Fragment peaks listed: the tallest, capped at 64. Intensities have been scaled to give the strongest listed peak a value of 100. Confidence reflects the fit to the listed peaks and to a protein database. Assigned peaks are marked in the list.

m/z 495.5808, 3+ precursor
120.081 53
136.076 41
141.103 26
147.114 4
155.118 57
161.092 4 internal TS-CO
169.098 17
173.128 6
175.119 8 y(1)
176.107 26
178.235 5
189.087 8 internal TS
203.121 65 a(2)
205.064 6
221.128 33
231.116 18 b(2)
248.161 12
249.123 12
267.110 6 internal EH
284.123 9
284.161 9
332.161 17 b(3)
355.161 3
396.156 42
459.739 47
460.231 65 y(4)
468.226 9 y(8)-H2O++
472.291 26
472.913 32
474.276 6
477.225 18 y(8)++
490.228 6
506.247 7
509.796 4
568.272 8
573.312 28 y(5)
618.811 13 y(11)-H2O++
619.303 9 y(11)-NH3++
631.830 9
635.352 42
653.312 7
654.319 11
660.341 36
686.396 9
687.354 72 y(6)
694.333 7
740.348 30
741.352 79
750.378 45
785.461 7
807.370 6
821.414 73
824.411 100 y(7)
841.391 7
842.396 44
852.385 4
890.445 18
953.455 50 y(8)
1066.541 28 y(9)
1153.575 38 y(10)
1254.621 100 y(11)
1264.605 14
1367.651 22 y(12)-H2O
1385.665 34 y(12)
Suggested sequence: VMTSIEHNIGNNR
ID confidence: very strong
Lower-ranked matches: none in contention
Cleavages seen: 10 of 12; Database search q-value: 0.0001; From protein: U4/U6 small nuclear ribonucleoprotein Prp31 (LOC113504382, A0A7E5WNU7); Species: Trichoplusia ni; Measured neutral mass: 1483.721 Da

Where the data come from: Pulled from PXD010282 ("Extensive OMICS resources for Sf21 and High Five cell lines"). Species listed for the study: Spodoptera frugiperda and Trichoplusia ni. Digestion was done with trypsin. Peaks come from MaxQuant's processed lists, in which most multiply charged fragments are given as 1+.